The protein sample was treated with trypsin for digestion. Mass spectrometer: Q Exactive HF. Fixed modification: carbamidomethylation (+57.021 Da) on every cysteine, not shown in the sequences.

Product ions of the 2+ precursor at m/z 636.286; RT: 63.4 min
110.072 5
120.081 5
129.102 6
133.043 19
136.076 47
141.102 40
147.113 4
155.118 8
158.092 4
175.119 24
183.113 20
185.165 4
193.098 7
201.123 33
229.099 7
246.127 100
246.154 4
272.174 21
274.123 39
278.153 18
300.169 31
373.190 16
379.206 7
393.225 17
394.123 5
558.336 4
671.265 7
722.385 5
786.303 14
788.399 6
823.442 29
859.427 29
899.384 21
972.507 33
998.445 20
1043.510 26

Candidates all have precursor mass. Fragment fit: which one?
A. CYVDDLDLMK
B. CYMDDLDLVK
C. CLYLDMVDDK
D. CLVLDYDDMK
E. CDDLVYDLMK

Result: D, CLVLDYDDMK.

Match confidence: 0.99
Labelled peaks: 129.102: y1-H2O, 133.043: a1, 136.076: Y immonium, 147.113: y1, 246.127: a2, 274.123: b2, 278.153: y2, 373.190: b3, 394.123: internal DYD, 671.265: y5, 786.303: y6, 899.384: y7, 998.445: y8